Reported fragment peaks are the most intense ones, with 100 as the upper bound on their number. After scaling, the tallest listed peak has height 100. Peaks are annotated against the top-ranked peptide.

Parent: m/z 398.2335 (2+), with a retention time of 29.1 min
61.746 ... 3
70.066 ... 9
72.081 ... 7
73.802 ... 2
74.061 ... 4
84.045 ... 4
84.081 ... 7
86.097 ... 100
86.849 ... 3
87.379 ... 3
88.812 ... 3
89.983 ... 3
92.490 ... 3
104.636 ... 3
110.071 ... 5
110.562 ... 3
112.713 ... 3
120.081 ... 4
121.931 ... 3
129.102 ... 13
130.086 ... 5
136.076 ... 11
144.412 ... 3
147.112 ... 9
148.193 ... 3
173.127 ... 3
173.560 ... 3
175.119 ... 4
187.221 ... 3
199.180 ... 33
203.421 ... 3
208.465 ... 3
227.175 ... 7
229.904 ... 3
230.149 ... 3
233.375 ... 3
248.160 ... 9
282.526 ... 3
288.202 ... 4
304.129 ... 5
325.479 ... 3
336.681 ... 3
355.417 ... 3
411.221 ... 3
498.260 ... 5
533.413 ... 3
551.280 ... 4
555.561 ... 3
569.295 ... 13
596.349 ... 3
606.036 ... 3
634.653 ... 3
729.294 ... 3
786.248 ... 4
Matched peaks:
imm T: 74.061
imm K-NH3: 84.081
imm L/I: 86.097
y1-H2O: 129.102
y1-NH3: 130.086
imm Y: 136.076
y1: 147.112
a2: 199.180
b2: 227.175
y2-H2O: 230.149
y2: 248.160
y3: 411.221
y4: 498.260
y5-H2O: 551.280
y5: 569.295
Rank 1: LLASYTK (confident)
PTMs: none
Precursor error: -1.7 ppm
Bonds covered: 5 of 6
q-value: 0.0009
From protein: Carboxylic ester hydrolase (CEL, A0A671YWK2)
Protein's organism: Sparus aurata
Observed mass: 794.452 Da
Residues the ladder does not order: none

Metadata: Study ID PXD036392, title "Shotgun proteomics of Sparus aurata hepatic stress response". Species of origin: Sparus aurata. Proteins were digested with trypsin. MS/MS acquired on Q Exactive.